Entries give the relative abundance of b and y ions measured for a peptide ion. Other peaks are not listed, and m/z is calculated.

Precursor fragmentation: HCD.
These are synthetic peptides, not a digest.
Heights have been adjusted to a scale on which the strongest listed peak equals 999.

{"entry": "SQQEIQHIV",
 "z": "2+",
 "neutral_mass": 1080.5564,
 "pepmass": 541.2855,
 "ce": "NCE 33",
 "peaks": [[118.0863, 42, "y1"], [216.0979, 999, "b2"], [231.1703, 109, "y2"], [305.1896, 33, "y5(2+)"], [344.1565, 149, "b3"], [368.2292, 541, "y3"], [426.2039, 38, "b7(2+)"], [473.1991, 119, "b4"], [496.2878, 174, "y4"], [586.2831, 49, "b5"], [609.3719, 182, "y5"], [714.3417, 39, "b6"], [738.4145, 210, "y6"], [851.4006, 61, "b7"], [866.4730, 284, "y7"]]}

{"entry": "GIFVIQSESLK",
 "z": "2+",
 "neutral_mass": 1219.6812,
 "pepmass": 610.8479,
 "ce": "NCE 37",
 "peaks": [[147.1128, 190, "y1"], [171.1128, 444, "b2"], [260.1969, 113, "y2"], [318.1812, 863, "b3"], [346.1847, 5, "y6(2+)"], [347.2289, 426, "y3"], [402.7267, 25, "y7(2+)"], [417.2496, 120, "b4"], [476.2715, 161, "y4"], [563.3035, 621, "y5"], [691.3621, 460, "y6"], [804.4462, 999, "y7"], [903.5146, 328, "y8"], [1050.5830, 175, "y9"]]}

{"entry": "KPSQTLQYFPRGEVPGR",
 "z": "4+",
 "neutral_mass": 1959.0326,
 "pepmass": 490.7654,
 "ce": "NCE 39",
 "peaks": [[165.1002, 33, "y3(2+)"], [175.1190, 999, "y1"], [221.1264, 34, "b4(2+)"], [226.1550, 97, "b2"], [232.1404, 62, "y2"], [329.1932, 149, "y3"], [385.7170, 46, "y7(2+)"], [428.2616, 81, "y4"], [434.2434, 374, "y8(2+)"], [441.2456, 59, "b4"], [507.7776, 195, "y9(2+)"], [542.2933, 252, "b5"], [589.3093, 554, "y10(2+)"], [614.3256, 133, "y6"], [653.3386, 288, "y11(2+)"], [655.3774, 91, "b6"], [783.4359, 51, "b7"]]}

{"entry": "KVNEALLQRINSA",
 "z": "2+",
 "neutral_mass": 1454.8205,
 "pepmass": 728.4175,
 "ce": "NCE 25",
 "peaks": [[177.0870, 51, "y2"], [228.1707, 227, "b2"], [291.1299, 131, "y3"], [342.2136, 107, "b3"], [404.2140, 27, "y4"], [471.2562, 227, "b4"], [526.8142, 269, "b9(2+)"], [542.2933, 287, "b5"], [560.3151, 368, "y5"], [583.3562, 507, "b10(2+)"], [614.8359, 32, "y11(2+)"], [640.3777, 792, "b11(2+)"], [655.3774, 382, "b6"], [664.3701, 30, "y12(2+)"], [683.8937, 506, "b12(2+)"], [688.3737, 626, "y6"], [768.4614, 315, "b7"], [801.4577, 925, "y7"], [896.5200, 159, "b8"], [914.5418, 761, "y8"], [985.5789, 713, "y9"], [1114.6215, 308, "y10"], [1165.7052, 127, "b10"], [1228.6644, 999, "y11"], [1327.7328, 309, "y12"]]}

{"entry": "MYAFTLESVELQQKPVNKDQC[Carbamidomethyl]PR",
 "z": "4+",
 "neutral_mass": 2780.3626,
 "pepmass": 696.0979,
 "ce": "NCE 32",
 "peaks": [[175.1190, 105, "y1"], [272.1717, 104, "y2"], [295.1111, 975, "b2"], [366.1482, 730, "b3"], [402.1951, 51, "y6(2+)"], [432.2024, 37, "y3"], [459.2165, 57, "y7(2+)"], [537.6192, 59, "y13(3+)"], [557.2771, 358, "y9(2+)"], [560.2609, 449, "y4"], [613.6562, 58, "y15(3+)"], [621.3246, 242, "y10(2+)"], [642.6669, 84, "y16(3+)"], [675.2879, 222, "y5"], [685.3539, 210, "y11(2+)"], [685.6811, 65, "y17(3+)"], [723.3758, 109, "y18(3+)"], [727.3484, 85, "b6"], [741.3769, 244, "b19(3+)"], [749.3832, 231, "y12(2+)"], [757.0583, 139, "y19(3+)"], [803.3829, 157, "y6"], [805.9252, 609, "y13(2+)"], [806.0812, 97, "y20(3+)"], [829.7602, 66, "y21(3+)"], [870.4465, 706, "y14(2+)"], [917.4258, 148, "y7"], [919.9807, 314, "y15(2+)"], [963.4967, 981, "y16(2+)"], [1028.0181, 999, "y17(2+)"], [1084.5601, 370, "y18(2+)"], [1113.5470, 794, "y9"], [1135.0839, 326, "y19(2+)"], [1241.6420, 100, "y10"], [1369.7004, 73, "y11"]]}

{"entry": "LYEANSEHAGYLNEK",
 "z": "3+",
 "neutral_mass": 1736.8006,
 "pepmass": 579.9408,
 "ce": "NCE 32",
 "peaks": [[147.1128, 265, "y1"], [276.1554, 194, "y2"], [277.1547, 308, "b2"], [390.1983, 189, "y3"], [466.2352, 134, "y8(2+)"], [503.2824, 137, "y4"], [530.7565, 45, "y9(2+)"], [574.2725, 140, "y10(2+)"], [631.2940, 230, "y11(2+)"], [666.3457, 84, "y5"], [666.8126, 540, "y12(2+)"], [723.3672, 370, "y6"], [731.3339, 999, "y13(2+)"], [731.8335, 810, "b13(2+)"], [794.4043, 287, "y7"], [812.8655, 518, "y14(2+)"], [931.4632, 256, "y8"], [1060.5059, 107, "y9"], [1072.4694, 69, "b10"], [1147.5378, 81, "y10"]]}

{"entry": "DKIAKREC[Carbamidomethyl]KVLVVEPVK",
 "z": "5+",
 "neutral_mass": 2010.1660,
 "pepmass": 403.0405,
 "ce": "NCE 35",
 "peaks": [[147.1128, 999, "y1"], [172.1206, 216, "y3(2+)"], [238.1537, 23, "b6(3+)"], [244.1292, 176, "b2"], [246.1812, 253, "y2"], [281.1678, 18, "b7(3+)"], [343.2340, 573, "y3"], [357.2133, 101, "b3"], [410.2325, 43, "b10(3+)"], [428.2504, 141, "b4"], [447.9272, 90, "b11(3+)"], [472.2766, 273, "y4"], [480.9500, 93, "b12(3+)"], [505.8340, 28, "y9(2+)"], [565.3110, 102, "b9(2+)"], [571.3450, 52, "y5"], [614.8452, 196, "b10(2+)"], [622.3608, 32, "b16(3+)"], [650.3707, 33, "y11(2+)"], [671.3872, 161, "b11(2+)"], [720.9214, 72, "b12(2+)"]]}

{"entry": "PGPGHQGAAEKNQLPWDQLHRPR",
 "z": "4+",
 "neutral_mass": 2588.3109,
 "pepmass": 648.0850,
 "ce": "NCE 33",
 "peaks": [[155.0815, 141, "b2"], [175.1190, 43, "y1"], [252.1343, 11, "b3"], [272.1717, 67, "y2"], [283.1695, 14, "y4(2+)"], [287.6403, 13, "b6(2+)"], [309.1557, 40, "b4"], [316.1510, 16, "b7(2+)"], [351.6695, 43, "b8(2+)"], [387.1881, 48, "b9(2+)"], [402.2160, 31, "y9(3+)"], [403.7408, 240, "y6(2+)"], [428.2728, 9, "y3"], [446.2146, 88, "b5"], [451.7094, 49, "b10(2+)"], [515.7569, 65, "b11(2+)"], [554.2939, 52, "y8(2+)"], [563.3095, 62, "y13(3+)"], [565.3317, 17, "y4"], [572.7783, 96, "b12(2+)"], [574.2732, 63, "b6"], [602.8203, 999, "y9(2+)"], [630.0027, 19, "y15(3+)"], [636.8076, 89, "b13(2+)"], [653.6818, 13, "y16(3+)"], [659.3624, 231, "y10(2+)"], [672.6889, 40, "y17(3+)"], [693.3497, 76, "b14(2+)"], [702.3318, 54, "b8"], [715.3751, 108, "y18(3+)"], [723.3917, 182, "y11(2+)"], [761.0614, 65, "y19(3+)"], [773.3689, 73, "b9"], [780.0686, 41, "y20(3+)"], [780.4131, 380, "y12(2+)"], [812.4195, 100, "y21(3+)"], [831.4266, 157, "y22(3+)"], [844.4606, 70, "y13(2+)"], [902.4115, 103, "b10"], [908.9819, 31, "y14(2+)"], [944.5004, 31, "y15(2+)"], [1008.5297, 69, "y17(2+)"], [1030.5065, 37, "b11"], [1072.5591, 31, "y18(2+)"], [1204.6334, 15, "y9"]]}

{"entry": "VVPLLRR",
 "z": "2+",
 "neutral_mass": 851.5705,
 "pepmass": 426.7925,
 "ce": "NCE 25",
 "peaks": [[175.1190, 67, "y1"], [199.1441, 69, "b2"], [327.7241, 999, "y5(2+)"], [331.2201, 4, "y2"], [377.2583, 63, "y6(2+)"], [444.3041, 16, "y3"], [557.3882, 10, "y4"], [654.4410, 256, "y5"], [678.4661, 39, "b6"]]}